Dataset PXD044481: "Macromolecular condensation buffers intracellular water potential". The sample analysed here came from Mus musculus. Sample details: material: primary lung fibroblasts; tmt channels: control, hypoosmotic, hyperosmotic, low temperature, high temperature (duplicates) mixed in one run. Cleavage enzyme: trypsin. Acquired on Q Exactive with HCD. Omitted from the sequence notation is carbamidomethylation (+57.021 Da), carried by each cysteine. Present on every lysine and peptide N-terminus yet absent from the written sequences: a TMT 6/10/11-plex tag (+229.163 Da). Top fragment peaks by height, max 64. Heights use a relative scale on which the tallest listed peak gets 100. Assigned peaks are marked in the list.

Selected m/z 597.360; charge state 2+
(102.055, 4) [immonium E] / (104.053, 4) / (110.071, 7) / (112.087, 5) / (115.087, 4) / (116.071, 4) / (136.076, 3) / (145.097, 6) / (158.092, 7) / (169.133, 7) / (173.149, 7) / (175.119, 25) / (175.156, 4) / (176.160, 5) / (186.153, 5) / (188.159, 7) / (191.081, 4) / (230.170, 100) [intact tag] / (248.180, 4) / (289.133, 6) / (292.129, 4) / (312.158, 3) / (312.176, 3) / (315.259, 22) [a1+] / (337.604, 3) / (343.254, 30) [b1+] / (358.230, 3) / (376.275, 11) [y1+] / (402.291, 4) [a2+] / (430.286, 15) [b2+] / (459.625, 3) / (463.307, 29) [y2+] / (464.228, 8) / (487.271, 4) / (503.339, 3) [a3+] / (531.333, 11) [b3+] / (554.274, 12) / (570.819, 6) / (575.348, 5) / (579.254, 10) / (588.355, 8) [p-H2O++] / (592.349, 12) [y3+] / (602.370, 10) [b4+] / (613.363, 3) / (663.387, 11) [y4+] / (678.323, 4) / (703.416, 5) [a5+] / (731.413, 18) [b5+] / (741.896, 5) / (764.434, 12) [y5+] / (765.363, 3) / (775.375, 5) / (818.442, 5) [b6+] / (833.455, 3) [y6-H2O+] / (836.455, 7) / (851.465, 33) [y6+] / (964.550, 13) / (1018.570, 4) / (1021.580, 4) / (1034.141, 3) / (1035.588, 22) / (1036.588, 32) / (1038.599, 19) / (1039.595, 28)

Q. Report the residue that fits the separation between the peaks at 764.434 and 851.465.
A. Peak-to-peak difference 87.031; matches serine (S), residue mass 87.032.

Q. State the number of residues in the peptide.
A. 7 amino acid residues.

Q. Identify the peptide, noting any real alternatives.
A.
  LSTAESK (0.99)

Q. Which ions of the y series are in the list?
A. y1, y2, y3, y4, y5 and y6.